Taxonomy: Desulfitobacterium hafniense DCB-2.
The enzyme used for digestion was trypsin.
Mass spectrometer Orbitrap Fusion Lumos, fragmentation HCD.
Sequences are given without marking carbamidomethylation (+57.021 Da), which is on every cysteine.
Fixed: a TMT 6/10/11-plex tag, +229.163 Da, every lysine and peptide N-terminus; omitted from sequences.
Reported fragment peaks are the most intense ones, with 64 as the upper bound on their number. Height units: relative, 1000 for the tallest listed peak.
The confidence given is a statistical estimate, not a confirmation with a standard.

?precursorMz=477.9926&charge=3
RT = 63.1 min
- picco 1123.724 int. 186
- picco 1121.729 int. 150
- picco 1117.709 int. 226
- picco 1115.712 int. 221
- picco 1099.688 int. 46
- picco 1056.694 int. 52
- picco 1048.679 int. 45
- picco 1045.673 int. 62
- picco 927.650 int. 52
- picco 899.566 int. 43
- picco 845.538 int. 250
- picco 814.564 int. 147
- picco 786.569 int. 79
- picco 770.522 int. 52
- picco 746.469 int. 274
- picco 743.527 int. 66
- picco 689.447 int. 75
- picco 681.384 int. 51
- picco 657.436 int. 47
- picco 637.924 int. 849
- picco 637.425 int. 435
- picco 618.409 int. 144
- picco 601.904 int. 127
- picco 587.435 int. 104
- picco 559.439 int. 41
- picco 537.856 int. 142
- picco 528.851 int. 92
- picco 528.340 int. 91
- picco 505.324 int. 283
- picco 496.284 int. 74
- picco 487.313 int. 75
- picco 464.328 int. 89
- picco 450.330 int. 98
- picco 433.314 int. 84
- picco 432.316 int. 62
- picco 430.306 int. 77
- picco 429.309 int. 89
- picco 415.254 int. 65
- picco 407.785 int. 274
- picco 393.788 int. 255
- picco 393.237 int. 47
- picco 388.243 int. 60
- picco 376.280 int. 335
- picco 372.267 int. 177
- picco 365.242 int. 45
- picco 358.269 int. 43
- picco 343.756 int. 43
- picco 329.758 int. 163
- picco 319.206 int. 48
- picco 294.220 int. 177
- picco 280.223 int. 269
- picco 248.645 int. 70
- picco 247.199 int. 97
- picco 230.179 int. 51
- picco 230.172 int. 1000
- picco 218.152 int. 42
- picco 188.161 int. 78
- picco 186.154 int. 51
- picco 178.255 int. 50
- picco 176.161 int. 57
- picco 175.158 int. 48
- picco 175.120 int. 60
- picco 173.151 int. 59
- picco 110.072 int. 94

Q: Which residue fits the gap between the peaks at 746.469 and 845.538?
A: Peak-to-peak difference 99.069; matches valine (V), residue mass 99.068.

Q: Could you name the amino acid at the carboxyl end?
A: It is lysine (K).

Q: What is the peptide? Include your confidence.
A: KVGAIEK (very high, 99%)

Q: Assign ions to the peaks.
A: y1 376.280 | y2 505.324 | y3 618.409 | y4 689.447 | y5 746.469 | y6 845.538 | b1 587.435 | b1^2 294.220 | b2^2 343.756 | b3 743.527 | b3^2 372.267 | b4 814.564 | b4^2 407.785 | b5 927.650 | b5^2 464.328 | b6 1056.694 | b6^2 528.851 | y1-18 358.269 | y2-18 487.313 | a1 559.439 | a4 786.569 | whole tag 230.172